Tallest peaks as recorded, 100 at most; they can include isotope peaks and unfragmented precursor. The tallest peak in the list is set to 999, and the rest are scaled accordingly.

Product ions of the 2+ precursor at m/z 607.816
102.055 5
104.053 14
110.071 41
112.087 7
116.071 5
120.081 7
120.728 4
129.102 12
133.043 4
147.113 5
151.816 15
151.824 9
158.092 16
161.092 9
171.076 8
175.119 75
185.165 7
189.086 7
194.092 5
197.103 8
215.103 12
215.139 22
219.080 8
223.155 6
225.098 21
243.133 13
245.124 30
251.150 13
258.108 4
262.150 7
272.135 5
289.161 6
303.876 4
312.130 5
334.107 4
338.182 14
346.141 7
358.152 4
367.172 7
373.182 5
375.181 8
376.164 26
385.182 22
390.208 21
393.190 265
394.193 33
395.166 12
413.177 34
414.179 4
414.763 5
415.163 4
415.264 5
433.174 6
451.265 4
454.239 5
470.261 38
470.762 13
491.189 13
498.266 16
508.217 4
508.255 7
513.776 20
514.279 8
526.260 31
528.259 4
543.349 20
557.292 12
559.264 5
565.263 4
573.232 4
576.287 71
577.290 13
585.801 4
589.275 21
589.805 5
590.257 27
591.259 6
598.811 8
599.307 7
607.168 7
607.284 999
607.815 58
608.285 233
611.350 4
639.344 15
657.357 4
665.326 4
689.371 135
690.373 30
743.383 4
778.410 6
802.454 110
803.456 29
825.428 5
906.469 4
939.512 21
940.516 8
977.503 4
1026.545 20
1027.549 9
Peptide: TSSHLLWTNR (prob. 99%)
Chemical formula: C53H83N17O16
Calculated mass: 1213.6204 Da
Share of listed intensity explained: 35%
Bonds covered: 9 of 9
Taxon: Homo sapiens
Observed mass: 1213.617 Da
Peptide ends: one end was not made by the enzyme
Order taken from the database: none
Peak annotations:
175.119	y1
289.161	y2
390.208	y3
576.287	y4
689.371	y5
802.454	y6
939.512	y7
470.261	y7(2+)
1026.545	y8
513.776	y8(2+)
557.292	y9(2+)
189.086	b2
413.177	b4
526.260	b5
639.344	b6
825.428	b7
158.092	y1-NH3
272.135	y2-NH3
373.182	y3-NH3
559.264	y4-NH3
171.076	b2-H2O
258.108	b3-H2O
395.166	b4-H2O
508.255	b5-H2O
161.092	a2
385.182	a4
498.266	a5
611.350	a6
598.811	precursor-H2O(2+)
607.815	precursor(2+)
197.103	int. SH-CO
223.155	int. HL-CO
225.098	int. SH
251.150	int. HL
312.130	int. SSH
338.182	int. SHL
451.265	int. SHLL
110.071	immonium H
112.087	immonium R-NH3
414.179	b4 M+1
470.762	y7(2+) M+1
514.279	y8(2+) M+1
577.290	y4 M+1
599.307	precursor-H2O(2+) M+1
690.373	y5 M+1
803.456	y6 M+1
940.516	y7 M+1
1027.549	y8 M+1

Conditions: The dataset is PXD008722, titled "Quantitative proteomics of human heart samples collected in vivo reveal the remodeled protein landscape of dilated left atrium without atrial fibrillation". organism=Homo sapiens. Sample conditions: material: right atrium biopsy; clinical group: mitral valve regurgitation; fraction: 12. Digestion enzyme: trypsin. Note that the data were acquired on Q Exactive with HCD fragmentation.